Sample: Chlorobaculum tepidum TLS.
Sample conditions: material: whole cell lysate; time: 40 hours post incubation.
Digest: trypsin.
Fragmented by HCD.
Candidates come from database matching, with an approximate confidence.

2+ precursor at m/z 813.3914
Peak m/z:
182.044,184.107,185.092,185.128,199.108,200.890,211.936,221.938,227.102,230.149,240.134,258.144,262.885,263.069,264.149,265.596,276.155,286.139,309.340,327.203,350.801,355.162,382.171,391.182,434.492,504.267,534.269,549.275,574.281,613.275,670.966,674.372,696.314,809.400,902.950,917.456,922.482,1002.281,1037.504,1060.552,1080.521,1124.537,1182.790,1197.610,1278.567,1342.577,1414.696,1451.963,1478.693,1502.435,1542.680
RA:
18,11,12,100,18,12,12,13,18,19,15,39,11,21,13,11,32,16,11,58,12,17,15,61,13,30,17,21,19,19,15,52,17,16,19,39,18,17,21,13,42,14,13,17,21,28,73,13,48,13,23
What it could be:
1) IAVDM(ox)YNEGLIDEK | 99%
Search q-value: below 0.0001; Protein match: Pyruvate, phosphate dikinase (ppd, Q8KBV0)
What each peak is: 185.13 b2; 258.14 y2-H2O; 276.16 y2; 286.14 int AVD; 391.18 y3; 504.27 y4; 674.37 y6; 917.46 y8; 1080.52 y9; 1342.58 y11